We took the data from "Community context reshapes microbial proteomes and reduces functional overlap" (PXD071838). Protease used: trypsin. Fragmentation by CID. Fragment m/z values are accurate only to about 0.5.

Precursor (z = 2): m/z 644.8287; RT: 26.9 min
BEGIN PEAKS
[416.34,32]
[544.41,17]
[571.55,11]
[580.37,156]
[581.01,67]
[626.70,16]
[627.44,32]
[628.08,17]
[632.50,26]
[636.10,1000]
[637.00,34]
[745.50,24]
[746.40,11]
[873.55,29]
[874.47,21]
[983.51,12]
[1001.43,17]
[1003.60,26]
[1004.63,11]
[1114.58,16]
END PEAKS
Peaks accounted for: 416.34 = y3, 580.37 = y9 2+, 632.50 = y5, 636.10 = p-H2O 2+, 745.50 = y6, 746.40 = y6 M+1, 873.55 = b7, 983.51 = b8-H2O, 1001.43 = b8, 1003.60 = y8, 1004.63 = y8 M+1, 1114.58 = b9
Candidates, best first:
  EREELSEQIR - 99%
PTMs: none
Chemical formula: C52H89N17O21
Calculated mass: 1287.6419 Da
Precursor mass error: +0.7 ppm
Share of listed intensity explained: 86%
Cleavages seen: 7 of 9
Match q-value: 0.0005
From protein: Formate acetyltransferase (pflB, C7G8N9)
Location: 229-238
Species: Roseburia intestinalis
Residues the ladder does not order: S6-E7